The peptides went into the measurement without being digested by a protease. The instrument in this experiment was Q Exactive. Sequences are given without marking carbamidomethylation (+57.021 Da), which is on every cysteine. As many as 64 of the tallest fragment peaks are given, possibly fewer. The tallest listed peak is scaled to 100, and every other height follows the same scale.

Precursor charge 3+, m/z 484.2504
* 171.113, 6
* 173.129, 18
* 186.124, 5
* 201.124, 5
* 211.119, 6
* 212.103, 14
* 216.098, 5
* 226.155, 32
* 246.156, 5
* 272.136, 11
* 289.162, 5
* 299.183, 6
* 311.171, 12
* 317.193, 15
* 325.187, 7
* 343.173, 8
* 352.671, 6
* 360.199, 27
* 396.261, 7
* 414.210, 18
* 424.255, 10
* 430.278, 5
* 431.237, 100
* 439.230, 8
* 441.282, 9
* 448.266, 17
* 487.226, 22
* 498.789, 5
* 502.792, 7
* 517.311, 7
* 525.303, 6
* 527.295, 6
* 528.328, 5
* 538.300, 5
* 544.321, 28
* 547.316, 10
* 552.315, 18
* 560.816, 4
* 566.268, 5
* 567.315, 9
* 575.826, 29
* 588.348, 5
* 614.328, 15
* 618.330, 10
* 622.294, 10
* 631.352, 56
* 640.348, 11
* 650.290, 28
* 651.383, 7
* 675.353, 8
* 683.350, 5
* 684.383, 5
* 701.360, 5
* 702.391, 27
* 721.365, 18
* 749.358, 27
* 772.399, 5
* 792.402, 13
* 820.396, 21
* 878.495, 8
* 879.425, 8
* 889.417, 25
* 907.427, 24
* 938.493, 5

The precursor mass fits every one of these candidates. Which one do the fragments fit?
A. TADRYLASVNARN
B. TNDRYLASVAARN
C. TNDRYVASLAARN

C, which is TNDRYVASLAARN. A count of matched b and y ions gives 3 for A, 9 for B and 15 for C.

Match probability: 99%
Fragment annotation:
171.113	VA internal
173.129	SL-CO internal
201.124	SL internal
216.098	b(2)+
272.136	y(2)-NH3+
289.162	y(2)+
299.183	AAR internal
343.173	y(3)-NH3+
360.199	y(3)+
414.210	y(4)-NH3+
431.237	y(4)+
487.226	b(4)+
527.295	y(5)-NH3+
544.321	y(5)+
560.816	y(10)++
614.328	y(6)-NH3+
618.330	y(11)++
622.294	a(5)+
631.352	y(6)+
650.290	b(5)+
675.353	y(12)++
684.383	y(7)-H2O+
702.391	y(7)+
721.365	a(6)+
749.358	b(6)+
792.402	a(7)+
820.396	b(7)+
889.417	b(8)-H2O+
907.427	b(8)+